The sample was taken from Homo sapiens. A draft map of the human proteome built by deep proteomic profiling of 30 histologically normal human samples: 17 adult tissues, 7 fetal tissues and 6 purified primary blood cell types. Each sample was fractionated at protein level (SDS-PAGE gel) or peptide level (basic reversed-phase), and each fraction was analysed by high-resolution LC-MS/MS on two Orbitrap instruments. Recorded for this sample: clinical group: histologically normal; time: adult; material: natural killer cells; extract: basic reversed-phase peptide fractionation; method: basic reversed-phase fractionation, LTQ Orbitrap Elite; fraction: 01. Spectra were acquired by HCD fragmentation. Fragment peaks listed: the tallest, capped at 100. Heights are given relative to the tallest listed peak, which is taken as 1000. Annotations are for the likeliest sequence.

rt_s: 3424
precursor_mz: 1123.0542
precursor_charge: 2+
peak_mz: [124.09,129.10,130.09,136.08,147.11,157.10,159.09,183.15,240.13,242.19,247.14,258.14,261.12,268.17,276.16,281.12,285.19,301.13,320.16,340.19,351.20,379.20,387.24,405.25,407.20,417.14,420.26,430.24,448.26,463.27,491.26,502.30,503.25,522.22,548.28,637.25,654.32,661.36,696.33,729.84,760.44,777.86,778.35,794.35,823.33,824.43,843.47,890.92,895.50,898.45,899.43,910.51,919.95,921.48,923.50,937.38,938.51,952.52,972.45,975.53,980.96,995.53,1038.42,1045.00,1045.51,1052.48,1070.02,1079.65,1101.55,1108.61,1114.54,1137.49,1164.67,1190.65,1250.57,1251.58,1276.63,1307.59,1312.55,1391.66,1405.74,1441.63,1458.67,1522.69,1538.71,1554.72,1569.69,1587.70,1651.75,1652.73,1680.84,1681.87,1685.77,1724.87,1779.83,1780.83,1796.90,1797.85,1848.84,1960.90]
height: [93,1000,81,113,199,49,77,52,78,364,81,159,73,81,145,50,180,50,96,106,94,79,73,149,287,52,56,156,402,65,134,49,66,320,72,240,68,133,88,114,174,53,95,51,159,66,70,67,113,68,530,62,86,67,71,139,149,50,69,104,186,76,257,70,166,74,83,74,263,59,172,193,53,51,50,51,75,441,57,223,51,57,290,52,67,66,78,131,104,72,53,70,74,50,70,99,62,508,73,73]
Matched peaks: 147.11 y(1) +K, 276.16 y(2) +E, 407.20 y(3) +M, 522.22 y(4) +D, 637.25 y(5) +D, 823.33 y(6) +W, 937.38 y(7) +N, 1038.42 y(8) +T, 1458.67 y(12), 729.84 y(12)^2+, 1587.70 y(13) +E, 794.35 y(13)^2+, 1797.85 y(15) +PI, 899.43 y(15)^2+, 1960.90 y(16) +Y, 980.96 y(16)^2+, 1045.00 y(17)^2+ +K, 157.10 b(1) +[Carbamyl]-L, 285.19 b(2) +K, 448.26 b(3) +Y, 919.95 b(15)^2+, 130.09 y(1)-NH3, 258.14 y(2)-H2O, 1441.63 y(12)-NH3, 1569.69 y(13)-H2O, 1779.83 y(15)-H2O, 1780.83 y(15)-NH3, 890.92 y(15)-NH3^2+, 972.45 y(16)-NH3^2+, 268.17 b(2)-NH3, 430.24 b(3)-H2O, 1190.65 b(10)-NH3, 1405.74 b(12)-NH3, 129.10 a(1), 420.26 a(3), 1114.54 prec-NH3^2+, 261.12 int(YP), 301.13 int(NW), 340.19 int(PIE), 417.14 int(WDD), 502.30 int(KYPI), 503.25 int(YPIE), 136.08 immonium Y, 159.09 immonium W, 1045.51 y(17)^2+ 13C
Proposed peptide: [Carbamyl]-LKYPIEHGIITNWDDMEK (prob. 0.99)
PTMs: carbamylation on the N-terminus
Elemental formula: C101H153N25O31S
Calculated monoisotopic mass: 2244.0885 Da
Precursor mass error: +2.4 ppm
Share of listed intensity explained: 58%
Backbone bonds with an ion: 13 of 17
Neutral mass: 2244.094 Da
Residues whose order the peaks leave open: P4-I5, H7-I10